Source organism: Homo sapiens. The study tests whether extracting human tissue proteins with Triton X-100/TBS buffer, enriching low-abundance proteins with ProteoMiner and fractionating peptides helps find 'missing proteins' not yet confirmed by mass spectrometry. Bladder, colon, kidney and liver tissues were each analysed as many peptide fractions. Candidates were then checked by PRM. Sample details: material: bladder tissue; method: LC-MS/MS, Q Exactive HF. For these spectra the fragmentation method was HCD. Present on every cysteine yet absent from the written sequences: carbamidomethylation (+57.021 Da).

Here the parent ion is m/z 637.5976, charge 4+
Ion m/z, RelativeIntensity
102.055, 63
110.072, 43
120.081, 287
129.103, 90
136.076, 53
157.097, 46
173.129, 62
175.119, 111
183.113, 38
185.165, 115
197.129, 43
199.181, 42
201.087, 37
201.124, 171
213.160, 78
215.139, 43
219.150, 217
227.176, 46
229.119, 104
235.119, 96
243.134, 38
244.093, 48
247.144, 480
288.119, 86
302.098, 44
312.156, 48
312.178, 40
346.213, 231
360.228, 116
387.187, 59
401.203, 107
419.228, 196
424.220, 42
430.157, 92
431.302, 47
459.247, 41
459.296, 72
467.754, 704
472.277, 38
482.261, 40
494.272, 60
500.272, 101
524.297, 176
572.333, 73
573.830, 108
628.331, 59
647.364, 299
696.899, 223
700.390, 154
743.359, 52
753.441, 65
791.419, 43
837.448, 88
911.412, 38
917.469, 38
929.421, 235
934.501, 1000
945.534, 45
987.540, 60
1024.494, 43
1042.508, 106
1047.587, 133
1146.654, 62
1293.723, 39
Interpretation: LSEAVQDADLLVFVIPHQFIHR
P(correct): 0.99
Modified residues: none; Elemental formula: C118H183N31O32; Theoretical neutral mass: 2546.3645 Da; Share of listed intensity explained: 92%; Backbone bonds with an ion: 17 of 21; From protein: Glycerol-3-phosphate dehydrogenase 1-like protein (GPD1L, Q8N335); Position in protein: 81-102; Order taken from the database: L1-S2, E3-A4, A8-D9, F19-I20
Marked peaks: 102.06 [immonium E], 110.07 [immonium H], 120.08 [immonium F], 173.13 [a2], 175.12 [y1], 183.11 [b2-H2O], 185.17 [int(LV-CO)], 199.18 [int(LL-CO)], 201.09 [int(EA)], 201.12 [b2], 213.16 [int(LV)], 219.15 [int(VF-CO)], 227.18 [int(LL)], 229.12 [int(DL)], 235.12 [int(PH)], 244.09 [int(QD)], 247.14 [int(VF)], 288.12 [int(SEA)], 302.10 [int(DAD)], 312.16 [b3-H2O], 312.18 [y2], 346.21 [int(VFV)], 360.23 [int(LVF)], 387.19 [int(SEAV)], 401.20 [b4], 419.23 [y6^2+], 430.16 [int(QDAD)], 459.30 [int(LVFV)], 467.75 [y7^2+], 472.28 [a5], 482.26 [b5-H2O], 500.27 [b5], 524.30 [y8^2+], 572.33 [y4], 573.83 [y9^2+], 628.33 [b6], 647.36 [y10^2+], 696.90 [y11^2+], 700.39 [y5], 743.36 [b7], 753.44 [y12^2+], 837.45 [y6], 911.41 [b9-H2O], 917.47 [y7-NH3], 929.42 [b9], 934.50 [y7], 1024.49 [b10-H2O], 1042.51 [b10], 1047.59 [y8], 1146.65 [y9], 1293.72 [y10]